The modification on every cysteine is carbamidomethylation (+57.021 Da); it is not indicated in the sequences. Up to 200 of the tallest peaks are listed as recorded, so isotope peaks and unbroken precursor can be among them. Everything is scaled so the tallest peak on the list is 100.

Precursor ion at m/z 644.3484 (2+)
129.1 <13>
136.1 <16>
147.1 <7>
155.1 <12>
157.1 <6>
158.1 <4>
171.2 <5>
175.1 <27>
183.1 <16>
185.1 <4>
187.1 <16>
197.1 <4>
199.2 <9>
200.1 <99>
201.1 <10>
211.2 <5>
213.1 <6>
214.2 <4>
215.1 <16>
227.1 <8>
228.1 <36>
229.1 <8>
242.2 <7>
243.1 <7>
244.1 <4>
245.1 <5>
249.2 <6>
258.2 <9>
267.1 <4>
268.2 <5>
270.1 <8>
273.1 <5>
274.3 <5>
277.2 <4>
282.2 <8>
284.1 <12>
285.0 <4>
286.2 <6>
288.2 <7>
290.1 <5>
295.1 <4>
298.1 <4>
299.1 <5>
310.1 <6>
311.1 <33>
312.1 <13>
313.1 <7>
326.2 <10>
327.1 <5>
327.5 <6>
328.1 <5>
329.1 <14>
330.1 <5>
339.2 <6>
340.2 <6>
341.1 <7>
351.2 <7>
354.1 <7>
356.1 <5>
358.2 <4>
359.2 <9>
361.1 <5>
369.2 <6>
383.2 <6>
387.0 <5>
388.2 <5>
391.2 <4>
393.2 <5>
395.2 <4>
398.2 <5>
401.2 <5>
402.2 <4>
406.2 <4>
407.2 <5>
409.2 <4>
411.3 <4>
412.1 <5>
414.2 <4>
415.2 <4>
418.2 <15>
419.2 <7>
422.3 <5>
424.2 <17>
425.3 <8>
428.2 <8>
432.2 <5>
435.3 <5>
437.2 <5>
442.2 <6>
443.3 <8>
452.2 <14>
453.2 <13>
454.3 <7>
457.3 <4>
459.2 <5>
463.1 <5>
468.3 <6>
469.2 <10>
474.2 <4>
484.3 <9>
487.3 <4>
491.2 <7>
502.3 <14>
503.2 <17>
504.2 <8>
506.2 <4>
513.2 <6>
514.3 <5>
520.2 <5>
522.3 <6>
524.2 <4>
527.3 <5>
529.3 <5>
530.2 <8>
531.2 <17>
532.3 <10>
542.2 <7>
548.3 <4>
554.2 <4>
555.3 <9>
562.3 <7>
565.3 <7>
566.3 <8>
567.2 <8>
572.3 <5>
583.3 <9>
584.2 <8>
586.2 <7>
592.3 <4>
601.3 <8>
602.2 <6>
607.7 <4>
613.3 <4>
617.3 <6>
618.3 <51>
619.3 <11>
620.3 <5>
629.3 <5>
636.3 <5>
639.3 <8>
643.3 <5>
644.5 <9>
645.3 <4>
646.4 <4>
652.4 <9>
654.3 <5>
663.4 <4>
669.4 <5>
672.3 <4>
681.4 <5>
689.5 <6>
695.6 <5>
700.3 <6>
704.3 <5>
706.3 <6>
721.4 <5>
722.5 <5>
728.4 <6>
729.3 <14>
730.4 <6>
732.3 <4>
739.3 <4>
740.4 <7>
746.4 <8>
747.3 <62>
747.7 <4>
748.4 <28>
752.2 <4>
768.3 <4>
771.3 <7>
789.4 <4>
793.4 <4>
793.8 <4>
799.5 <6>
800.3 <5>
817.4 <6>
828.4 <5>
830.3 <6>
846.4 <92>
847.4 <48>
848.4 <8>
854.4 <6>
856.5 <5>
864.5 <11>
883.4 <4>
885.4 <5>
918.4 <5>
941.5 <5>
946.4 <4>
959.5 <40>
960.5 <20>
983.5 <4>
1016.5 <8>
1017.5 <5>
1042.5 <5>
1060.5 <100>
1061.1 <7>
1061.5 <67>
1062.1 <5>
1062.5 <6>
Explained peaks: 175.1 -> y1; 200.1 -> a2; 228.1 -> b2; 290.1 -> y2; 311.1 -> b3-H2O; 329.1 -> b3; 361.1 -> y3; 418.2 -> y4; 424.2 -> b4-H2O; 442.2 -> b4; 531.2 -> y5; 601.3 -> y6-NH3; 618.3 -> y6; 619.3 -> y6 isotope; 652.4 -> b6-H2O; 729.3 -> y7-H2O or a7; 740.4 -> b7-NH3; 747.3 -> y7; 828.4 -> y8-H2O; 846.4 -> y8; 847.4 -> y8 isotope; 959.5 -> y9; 960.5 -> y9 isotope; 1042.5 -> y10-H2O; 1060.5 -> y10
Best match: NITLVESLGADR (0.99)
Intensity explained: 39% | Cleavages seen: 10 of 11 | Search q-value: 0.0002 | Protein's organism: Trichodesmium erythraeum

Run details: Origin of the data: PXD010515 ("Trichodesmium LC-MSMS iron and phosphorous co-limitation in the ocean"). The biological material was derived from Trichodesmium erythraeum IMS101. The sample: strain: IMS101. Enzyme: trypsin. Instrument of acquisition: Orbitrap Fusion. The fragment scans are low resolution (about ±0.5 m/z).